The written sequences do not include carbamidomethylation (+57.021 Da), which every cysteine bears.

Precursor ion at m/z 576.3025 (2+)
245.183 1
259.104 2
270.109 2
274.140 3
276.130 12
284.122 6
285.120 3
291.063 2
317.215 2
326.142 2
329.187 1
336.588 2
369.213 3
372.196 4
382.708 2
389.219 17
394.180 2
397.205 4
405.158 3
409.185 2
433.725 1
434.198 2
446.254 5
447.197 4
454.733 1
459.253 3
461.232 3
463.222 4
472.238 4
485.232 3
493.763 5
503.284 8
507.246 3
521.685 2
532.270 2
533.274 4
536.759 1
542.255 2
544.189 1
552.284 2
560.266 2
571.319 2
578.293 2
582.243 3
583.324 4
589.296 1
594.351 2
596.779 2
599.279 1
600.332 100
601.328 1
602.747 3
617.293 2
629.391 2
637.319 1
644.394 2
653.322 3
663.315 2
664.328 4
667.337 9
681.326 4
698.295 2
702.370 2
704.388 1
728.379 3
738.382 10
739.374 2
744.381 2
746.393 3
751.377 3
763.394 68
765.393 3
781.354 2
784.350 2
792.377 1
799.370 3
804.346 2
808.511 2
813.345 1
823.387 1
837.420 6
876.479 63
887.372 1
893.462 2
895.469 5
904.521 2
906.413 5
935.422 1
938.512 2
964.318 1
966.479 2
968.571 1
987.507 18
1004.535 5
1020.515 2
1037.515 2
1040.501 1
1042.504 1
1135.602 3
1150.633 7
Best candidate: FQLYPGELGK
ID confidence: 99%
Error: -10.2 ppm
Explained intensity: 61%
Backbone bonds with an ion: 7 of 9
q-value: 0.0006
Precursor neutral mass: 1150.590 Da
Specificity: one end was not made by the enzyme
Assigned peaks: b2-NH3 (259.104), b2 (276.130), internal PGE (284.122), y3 (317.215), b3-NH3 (372.196), b3 (389.219), internal PGEL (397.205), y4 (446.254), y9-H2O++ (493.763), y5 (503.284), b4 (552.284), y6 (600.332), y7 (763.394), y8 (876.479), b9-H2O (987.507), y9 (1004.535)

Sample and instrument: Protease for the digest: trypsin. Run on timsTOF Pro.